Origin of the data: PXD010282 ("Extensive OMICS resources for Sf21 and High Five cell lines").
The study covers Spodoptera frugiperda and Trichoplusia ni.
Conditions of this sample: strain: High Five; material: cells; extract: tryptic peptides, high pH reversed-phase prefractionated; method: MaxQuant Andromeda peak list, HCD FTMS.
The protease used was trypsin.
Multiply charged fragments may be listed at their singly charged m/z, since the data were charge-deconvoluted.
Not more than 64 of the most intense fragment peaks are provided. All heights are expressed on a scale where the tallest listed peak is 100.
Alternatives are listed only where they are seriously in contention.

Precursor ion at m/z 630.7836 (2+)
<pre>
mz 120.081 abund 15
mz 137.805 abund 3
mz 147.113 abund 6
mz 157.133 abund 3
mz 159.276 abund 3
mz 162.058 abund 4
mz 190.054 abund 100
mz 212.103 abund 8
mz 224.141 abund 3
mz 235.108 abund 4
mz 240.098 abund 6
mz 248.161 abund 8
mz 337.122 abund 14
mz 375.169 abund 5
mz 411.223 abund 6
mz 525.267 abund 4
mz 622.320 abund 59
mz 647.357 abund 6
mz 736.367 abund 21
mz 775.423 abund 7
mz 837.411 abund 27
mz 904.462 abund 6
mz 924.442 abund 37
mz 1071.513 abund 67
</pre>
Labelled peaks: 147.113 = y1 +K, 248.161 = y2 +T, 411.223 = y3 +Y, 525.267 = y4 +N, 622.320 = y5 +P, 736.367 = y6 +N, 837.411 = y7 +T, 924.442 = y8 +S, 1071.513 = y9 +F, 190.054 = b1 +[+42.0106]-M[+15.9949], 337.122 = b2 +F, 162.058 = a1, 212.103 = NP internal, 235.108 = FS internal, 375.169 = PNY internal, 120.081 = imm F
Plausible peptides:
  [+42.0106]-M[+15.9949]FSTNPNYTK, probability 99%
Modified residues: acetylation on the N-terminus and oxidation on M1
Monoisotopic mass: 1259.5492 Da
Mass error: +2.7 ppm
Intensity explained: 91%
Bonds covered: 9 of 9
Precursor neutral mass: 1259.553 Da